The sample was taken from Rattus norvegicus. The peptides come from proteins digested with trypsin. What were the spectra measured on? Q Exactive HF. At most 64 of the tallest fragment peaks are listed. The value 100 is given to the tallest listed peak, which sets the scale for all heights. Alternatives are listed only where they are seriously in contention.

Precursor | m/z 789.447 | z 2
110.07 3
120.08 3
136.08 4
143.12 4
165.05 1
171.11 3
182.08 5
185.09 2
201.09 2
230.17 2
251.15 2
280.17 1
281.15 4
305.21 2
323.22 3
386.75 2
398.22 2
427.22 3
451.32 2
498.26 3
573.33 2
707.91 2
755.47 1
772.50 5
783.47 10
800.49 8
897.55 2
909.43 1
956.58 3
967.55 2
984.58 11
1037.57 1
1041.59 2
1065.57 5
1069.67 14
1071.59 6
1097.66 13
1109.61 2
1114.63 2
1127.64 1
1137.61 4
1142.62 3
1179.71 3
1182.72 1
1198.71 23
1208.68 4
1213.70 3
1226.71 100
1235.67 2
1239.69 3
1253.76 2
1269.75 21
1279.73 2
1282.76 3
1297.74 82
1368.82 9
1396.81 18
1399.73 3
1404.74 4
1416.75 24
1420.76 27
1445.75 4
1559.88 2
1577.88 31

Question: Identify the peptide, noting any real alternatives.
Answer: (+304.21)-REPLPSLEAVY (99%)

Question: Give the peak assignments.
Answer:
Imm-Y	136.08
int(AV-28)	143.12
int(AV)	171.11
y1	182.08
int(PS)	185.09
int(EA)	201.09
y2	281.15
whole tag	305.21
int(PSLE)	427.22
int(PSLEA)	498.26
b2-17	573.33
a4	772.50
b4-17	783.47
b4	800.49
b5	897.55
a6	956.58
b6-17	967.55
b6	984.58
a7	1069.67
b7	1097.66
a8	1198.71
b8	1226.71
a9	1269.75
b9-18	1279.73
b9	1297.74
a10	1368.82
b10	1396.81
precursor	1577.88

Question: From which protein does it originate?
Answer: Syntaxin-binding protein 1 (Stxbp1, P61765), residues 65 to 75.